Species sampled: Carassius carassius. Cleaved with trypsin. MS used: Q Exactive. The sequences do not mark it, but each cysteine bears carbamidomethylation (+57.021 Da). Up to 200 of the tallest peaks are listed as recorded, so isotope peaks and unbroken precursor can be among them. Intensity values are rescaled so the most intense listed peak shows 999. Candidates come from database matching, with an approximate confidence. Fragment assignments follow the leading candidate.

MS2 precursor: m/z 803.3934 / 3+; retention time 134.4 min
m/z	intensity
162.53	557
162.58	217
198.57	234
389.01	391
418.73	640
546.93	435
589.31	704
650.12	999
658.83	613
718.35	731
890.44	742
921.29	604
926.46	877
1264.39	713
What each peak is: b8 (926.46), y8 (890.44), y6 (718.35), y5 (589.31), b11²⁺ (658.83)
Proposed peptides: {"DIHNIYGLYVQMATAEGQTQR": "90%"}
Elemental formula: C104H162N30O34S
Calculated mass: 2407.1590 Da
Error: -0.3 ppm
Intensity explained: 43%
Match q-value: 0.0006
Protein match: Neutral alpha-glucosidase AB (LOC113114076, A0A6P6QW44)
Protein positions: 560-580
Precursor neutral mass: 2407.158 Da